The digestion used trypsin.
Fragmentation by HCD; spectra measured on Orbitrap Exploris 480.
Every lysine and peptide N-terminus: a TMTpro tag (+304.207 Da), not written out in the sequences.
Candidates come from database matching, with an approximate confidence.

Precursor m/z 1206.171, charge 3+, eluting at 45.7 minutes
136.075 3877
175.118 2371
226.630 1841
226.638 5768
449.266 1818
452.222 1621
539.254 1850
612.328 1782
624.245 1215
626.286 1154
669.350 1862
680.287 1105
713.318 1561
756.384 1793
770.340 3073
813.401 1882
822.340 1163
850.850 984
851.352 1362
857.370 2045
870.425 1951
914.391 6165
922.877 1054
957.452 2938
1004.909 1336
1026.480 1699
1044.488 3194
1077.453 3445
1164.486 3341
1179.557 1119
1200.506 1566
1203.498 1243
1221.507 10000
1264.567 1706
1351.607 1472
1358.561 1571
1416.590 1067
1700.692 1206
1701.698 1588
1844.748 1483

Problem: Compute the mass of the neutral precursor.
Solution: 3615.491 Da, obtained as 3 × (m/z − 1.00728).

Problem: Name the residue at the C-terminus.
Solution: Arginine, symbol R.

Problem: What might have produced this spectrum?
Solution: GSYGSGGSSYGSGGGSYGSGGGGGGHGSYGSGSSSGGYR
Confidence in the match: 0.99
Also possible: nothing close

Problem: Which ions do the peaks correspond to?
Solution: imm(Y) 136.075, y1 175.118, b2 449.266, y4 452.222, y5 539.254, b3 612.328, y6 626.286, b4 669.350, y7 713.318, b5 756.384, y8 770.340, b6 813.401, y19(2+) 822.340, y20(2+) 850.850, y20(2+) M+1 851.352, y9 857.370, b7 870.425, y10 914.391, y22(2+) 922.877, b8 957.452, b9-18 1026.480, b9 1044.488, y11 1077.453, y12 1164.486, y13-18 1203.498, y13 1221.507, b11 1264.567, b12 1351.607, y14 1358.561, y20 1700.692, y20 M+1 1701.698, y22 1844.748

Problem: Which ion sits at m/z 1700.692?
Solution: Peak at m/z 1700.692, assigned y20: the last 20 residues (GGGGGGHGSYGSGSSSGGYR), charge 1+.

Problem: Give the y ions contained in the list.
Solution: y1, y4, y5, y6, y7, y8, y9, y10, y11, y12, y13, y14, y19, y20 and y22.

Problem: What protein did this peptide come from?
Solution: Keratin, type II cytoskeletal 1 (KRT1, P04264, Homo sapiens), residues 550 to 588.

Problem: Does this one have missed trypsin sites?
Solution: Count: 0.